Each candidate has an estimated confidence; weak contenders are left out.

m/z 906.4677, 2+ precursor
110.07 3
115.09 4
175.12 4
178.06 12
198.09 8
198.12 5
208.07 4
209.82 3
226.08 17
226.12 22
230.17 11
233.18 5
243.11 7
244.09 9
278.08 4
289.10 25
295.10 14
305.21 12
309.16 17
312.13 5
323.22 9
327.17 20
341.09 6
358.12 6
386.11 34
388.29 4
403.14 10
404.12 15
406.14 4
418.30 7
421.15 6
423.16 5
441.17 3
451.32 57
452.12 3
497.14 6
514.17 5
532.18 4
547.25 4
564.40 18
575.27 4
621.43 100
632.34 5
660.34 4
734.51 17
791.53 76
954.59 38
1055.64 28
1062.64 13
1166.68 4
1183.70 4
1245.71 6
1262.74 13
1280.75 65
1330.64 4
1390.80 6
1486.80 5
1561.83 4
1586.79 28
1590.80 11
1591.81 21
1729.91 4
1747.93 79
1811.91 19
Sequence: ENC(+57.02)QPQTYGIGLK(+304.21) - secure
Chemical formula: C72[13C]7H127N19[15N]2O25S; Error: +0.0 ppm; Explained intensity: 64%; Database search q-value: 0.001; Protein match: Electron transfer flavoprotein-ubiquinone oxidoreductase (ETFDH, A0A9F2R5J8); Order not fixed by the main ion series: E1-N2
Labelled peaks: 198.12 = QP-CO internal; 226.08 = b2-H2O; 226.12 = QP internal; 244.09 = b2; 289.10 = C(+57.02)Q internal; 305.21 = whole tag; 309.16 = PQT-H2O internal; 327.17 = PQT internal; 386.11 = b3-H2O; 403.14 = NC(+57.02)Q internal; 404.12 = b3; 451.32 = y1; 514.17 = b4-H2O; 532.18 = b4; 547.25 = PQTYG internal; 564.40 = y2; 621.43 = y3; 660.34 = PQTYGI internal; 734.51 = y4; 791.53 = y5; 954.59 = y6; 1055.64 = y7; 1166.68 = y8-NH3; 1183.70 = y8; 1262.74 = y9-H2O; 1280.75 = y9; 1390.80 = y10-H2O

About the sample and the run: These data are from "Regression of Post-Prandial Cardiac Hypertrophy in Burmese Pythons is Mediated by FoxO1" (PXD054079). Organism: Python bivittatus. Experimental condition: material: heart ventricle tissue; mixed: pooled feeding timepoints (TMT multiplex). Proteolytic enzyme: trypsin. The mass spectrometer used for acquisition was Q Exactive HF-X. Charge deconvolution was applied to those fragments whose charge was readable.